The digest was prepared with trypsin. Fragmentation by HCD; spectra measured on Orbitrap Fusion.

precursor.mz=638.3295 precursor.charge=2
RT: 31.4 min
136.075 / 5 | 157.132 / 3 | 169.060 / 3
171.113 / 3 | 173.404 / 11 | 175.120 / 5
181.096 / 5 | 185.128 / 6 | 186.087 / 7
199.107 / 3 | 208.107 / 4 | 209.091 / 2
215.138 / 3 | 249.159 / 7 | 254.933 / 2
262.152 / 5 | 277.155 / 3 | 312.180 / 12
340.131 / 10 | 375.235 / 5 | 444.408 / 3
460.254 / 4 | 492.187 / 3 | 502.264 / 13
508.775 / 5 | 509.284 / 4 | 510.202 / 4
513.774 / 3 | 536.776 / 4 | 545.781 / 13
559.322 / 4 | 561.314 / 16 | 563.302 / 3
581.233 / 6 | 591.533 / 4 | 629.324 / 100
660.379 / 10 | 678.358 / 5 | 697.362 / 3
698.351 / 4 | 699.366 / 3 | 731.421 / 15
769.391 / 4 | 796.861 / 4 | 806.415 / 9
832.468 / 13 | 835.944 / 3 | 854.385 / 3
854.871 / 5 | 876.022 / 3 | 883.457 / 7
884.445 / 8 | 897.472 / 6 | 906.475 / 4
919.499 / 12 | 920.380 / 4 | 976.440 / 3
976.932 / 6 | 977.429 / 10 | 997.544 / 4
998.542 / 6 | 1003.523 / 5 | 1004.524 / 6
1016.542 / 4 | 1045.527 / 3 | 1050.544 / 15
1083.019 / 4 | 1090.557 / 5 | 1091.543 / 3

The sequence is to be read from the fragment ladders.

The precursor ion at m/z 638.3295 carries charge 2+, so its neutral mass is 1274.644 Da.

y ions read from the C-terminal end; the starting point is water plus a proton (19.018):
y1 175.120: +156.102 = R
y2 262.152: +87.032 = S
y3 375.235: +113.083 = L/I
y4 561.314: +186.079 = W
y5 660.379: +99.065 = V
y6 731.421: +71.042 = A
y7 832.468: +101.047 = T
y8 919.499: +87.031 = S
y9 1050.544: +131.045 = M
Whole peptide (MH+) minus the last y ion: 225.11 = a gap consistent with P + Q

Reading, N- to C-terminus: (225.11 Da)MSTAVWLSR (unresolved stretches are given as masses). L is written for L/I.

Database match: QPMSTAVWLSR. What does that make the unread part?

QP weighs 225.111, for the gap of 225.11.
The peptide's calculated mass is 1274.644 Da.

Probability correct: 0.99
Fragment matches: precursor-H2O 2+ at 629.324; y_4 at 561.314; y_6 at 731.421; y_9 at 1050.544; y_7 at 832.468; y_8 at 919.499; b_3-NH3 at 340.131; y_5 at 660.379; y_3 at 375.235; y_2 at 262.152; y_1 at 175.120; b_2-H2O at 208.107; y_8 2+ at 460.254; internal-AV at 171.113; b_2-NH3 at 209.091
Another precursor seems to contribute: LASPSM(+15.99)LVDIGR, charge 2, m/z 637.84; its peaks: b_2 at 185.128; y_5 at 559.322; y_8 at 906.475; y_9 at 1003.523; y_10 at 1090.557